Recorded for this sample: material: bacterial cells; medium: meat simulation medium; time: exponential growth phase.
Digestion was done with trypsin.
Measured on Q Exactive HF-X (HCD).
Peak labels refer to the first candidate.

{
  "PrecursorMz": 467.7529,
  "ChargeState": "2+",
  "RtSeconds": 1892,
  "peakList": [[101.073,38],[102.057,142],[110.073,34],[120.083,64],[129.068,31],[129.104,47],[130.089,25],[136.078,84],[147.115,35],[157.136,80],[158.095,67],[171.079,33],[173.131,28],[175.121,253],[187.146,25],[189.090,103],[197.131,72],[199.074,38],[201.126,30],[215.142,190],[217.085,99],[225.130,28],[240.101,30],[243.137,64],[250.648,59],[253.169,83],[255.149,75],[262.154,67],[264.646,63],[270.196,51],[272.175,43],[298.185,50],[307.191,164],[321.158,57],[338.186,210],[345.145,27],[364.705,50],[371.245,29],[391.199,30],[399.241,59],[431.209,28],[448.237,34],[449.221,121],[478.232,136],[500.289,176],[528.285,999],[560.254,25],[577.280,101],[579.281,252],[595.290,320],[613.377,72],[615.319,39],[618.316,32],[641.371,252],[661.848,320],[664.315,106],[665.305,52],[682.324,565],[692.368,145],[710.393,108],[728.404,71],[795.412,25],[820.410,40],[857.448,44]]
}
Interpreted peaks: y1 +R (175.121), y2 +S (262.154), y3 +E (391.199), y4 +S (478.232), y5 +T (579.281), y6 +L (692.368), b2 +EL (243.137), y1-NH3 (158.095), a1 (102.057), a2 (215.142)
Best hit: ELLTSESR (0.99)
Formula: C38H67N11O16
Cleavages seen: 6 of 7
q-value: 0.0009
Observed mass: 933.491 Da
Residues the ladder does not order: E1-L2